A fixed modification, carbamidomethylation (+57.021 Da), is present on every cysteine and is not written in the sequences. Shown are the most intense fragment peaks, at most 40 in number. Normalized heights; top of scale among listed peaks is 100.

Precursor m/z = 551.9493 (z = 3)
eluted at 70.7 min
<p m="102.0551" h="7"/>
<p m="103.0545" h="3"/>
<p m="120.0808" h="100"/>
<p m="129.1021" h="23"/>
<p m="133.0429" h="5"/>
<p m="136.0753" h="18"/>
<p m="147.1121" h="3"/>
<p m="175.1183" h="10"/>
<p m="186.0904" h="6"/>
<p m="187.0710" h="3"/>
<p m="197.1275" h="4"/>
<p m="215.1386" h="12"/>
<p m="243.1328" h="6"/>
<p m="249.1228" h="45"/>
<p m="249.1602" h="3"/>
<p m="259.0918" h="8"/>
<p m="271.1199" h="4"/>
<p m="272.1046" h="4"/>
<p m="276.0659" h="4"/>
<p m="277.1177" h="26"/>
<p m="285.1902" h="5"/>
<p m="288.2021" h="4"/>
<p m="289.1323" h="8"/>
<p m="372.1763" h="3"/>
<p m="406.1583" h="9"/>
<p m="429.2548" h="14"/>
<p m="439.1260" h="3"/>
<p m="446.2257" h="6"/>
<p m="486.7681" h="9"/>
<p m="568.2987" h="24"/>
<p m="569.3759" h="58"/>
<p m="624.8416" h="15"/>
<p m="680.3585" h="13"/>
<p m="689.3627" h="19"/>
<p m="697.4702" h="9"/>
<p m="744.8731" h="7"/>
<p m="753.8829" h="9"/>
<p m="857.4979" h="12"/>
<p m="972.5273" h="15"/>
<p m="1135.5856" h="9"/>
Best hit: FEELYDCKPAIIR - 0.99
Modified residues: only the fixed ones
Share of listed intensity explained: 89%
Source protein: EF-hand domain-containing protein (Mp_5g20600, A0AAF6BKG3)
Location: 52-64
Measured neutral mass: 1652.826 Da
Order not shown by the fragments: P9-I11
Labelled peaks: {"imm. F": 120.08, "y5": 569.38, "a2": 249.12, "b2": 277.12, "y9++": 568.30, "y11++": 689.36, "imm. Y": 136.08, "y10++": 624.84, "y8": 972.53, "y7++": 429.25, "y11-H2O++": 680.36, "EL-CO internal": 215.14, "y7": 857.50, "y1": 175.12, "y12++": 753.88, "y8++": 486.77, "y9": 1135.59, "y6": 697.47, "b3": 406.16, "EE internal": 259.09, "CK internal": 289.13, "y12-H2O++": 744.87, "imm. E": 102.06, "EL internal": 243.13, "imm. C(cam)": 133.04, "y5++": 285.19, "DC internal": 276.07, "y2": 288.20, "YDC internal": 439.13, "EEL internal": 372.18}

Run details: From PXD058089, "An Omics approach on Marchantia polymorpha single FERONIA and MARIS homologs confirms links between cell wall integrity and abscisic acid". The biological source of the sample is Marchantia polymorpha. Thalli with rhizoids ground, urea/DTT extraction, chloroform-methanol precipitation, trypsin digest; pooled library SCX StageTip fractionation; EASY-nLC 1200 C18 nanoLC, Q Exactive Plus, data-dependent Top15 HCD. The sample: run type: fraction series; material: thallus with rhizoids; pooled conditions: Tak-1, Tak-2, Mpfer-1, Mpmri-1; extract: strong cation exchange fractionation; fraction: SCX fraction 7. The enzyme used for digestion was trypsin. Acquisition details: instrument Q Exactive Plus, fragmentation HCD.